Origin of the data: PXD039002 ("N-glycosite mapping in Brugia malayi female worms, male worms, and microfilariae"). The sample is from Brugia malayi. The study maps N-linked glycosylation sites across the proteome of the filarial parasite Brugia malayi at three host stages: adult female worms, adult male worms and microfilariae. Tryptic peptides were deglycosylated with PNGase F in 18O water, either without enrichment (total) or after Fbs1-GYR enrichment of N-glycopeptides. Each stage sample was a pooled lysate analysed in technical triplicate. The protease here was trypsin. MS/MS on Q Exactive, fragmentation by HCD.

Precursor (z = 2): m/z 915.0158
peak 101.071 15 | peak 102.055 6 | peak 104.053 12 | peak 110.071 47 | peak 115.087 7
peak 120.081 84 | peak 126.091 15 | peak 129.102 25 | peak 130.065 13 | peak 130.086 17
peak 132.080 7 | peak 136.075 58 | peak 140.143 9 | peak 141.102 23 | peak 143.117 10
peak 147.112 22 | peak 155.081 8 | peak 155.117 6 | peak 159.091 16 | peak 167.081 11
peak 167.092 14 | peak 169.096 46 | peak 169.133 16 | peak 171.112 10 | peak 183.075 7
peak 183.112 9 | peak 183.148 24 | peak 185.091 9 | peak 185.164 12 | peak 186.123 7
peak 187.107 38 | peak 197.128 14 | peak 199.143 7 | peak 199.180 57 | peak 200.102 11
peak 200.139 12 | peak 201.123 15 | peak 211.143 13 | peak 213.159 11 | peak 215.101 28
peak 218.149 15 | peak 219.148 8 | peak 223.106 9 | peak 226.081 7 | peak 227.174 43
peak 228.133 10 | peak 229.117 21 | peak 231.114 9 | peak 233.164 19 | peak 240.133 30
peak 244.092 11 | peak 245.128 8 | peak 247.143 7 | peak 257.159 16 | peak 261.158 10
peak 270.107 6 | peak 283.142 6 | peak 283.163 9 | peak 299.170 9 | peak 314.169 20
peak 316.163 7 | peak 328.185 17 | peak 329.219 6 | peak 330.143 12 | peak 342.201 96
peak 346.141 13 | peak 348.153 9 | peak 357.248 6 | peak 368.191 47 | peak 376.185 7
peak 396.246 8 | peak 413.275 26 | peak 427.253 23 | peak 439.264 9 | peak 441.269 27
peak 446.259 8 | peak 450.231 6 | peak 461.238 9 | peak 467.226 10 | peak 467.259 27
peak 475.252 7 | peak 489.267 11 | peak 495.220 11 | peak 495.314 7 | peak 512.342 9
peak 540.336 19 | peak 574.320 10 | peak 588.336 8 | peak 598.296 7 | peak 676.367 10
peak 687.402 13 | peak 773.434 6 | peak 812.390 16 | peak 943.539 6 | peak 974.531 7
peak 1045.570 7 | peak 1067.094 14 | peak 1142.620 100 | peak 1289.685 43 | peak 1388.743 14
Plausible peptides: {"LLDVVFPAAQVMVDIAK": 0.99}
Formula: C85H141N19O23S
Matched intensity: 52%
Fragment assignments:
- 147.112: y1
- 218.149: y2
- 446.259: y4
- 676.367: y6
- 974.531: y9
- 1045.570: y10
- 1142.620: y11
- 1289.685: y12
- 1388.743: y13
- 227.174: b2
- 342.201: b3
- 441.269: b4
- 540.336: b5
- 687.402: b6
- 129.102: y1-H2O
- 130.086: y1-NH3
- 200.139: y2-H2O
- 201.123: y2-NH3
- 199.180: a2
- 413.275: a4
- 512.342: a5
- 240.133: int PAA
- 299.170: int AQV
- 314.169: int DVV
- 316.163: int FPA
- 328.185: int LDV
- 346.141: int MVD
- 368.191: int PAAQ
- 427.253: int LDVV
- 461.238: int DVVF
- 467.259: int PAAQV
- 598.296: int PAAQVM
- 101.071: Q immonium
- 104.053: M immonium
- 120.081: F immonium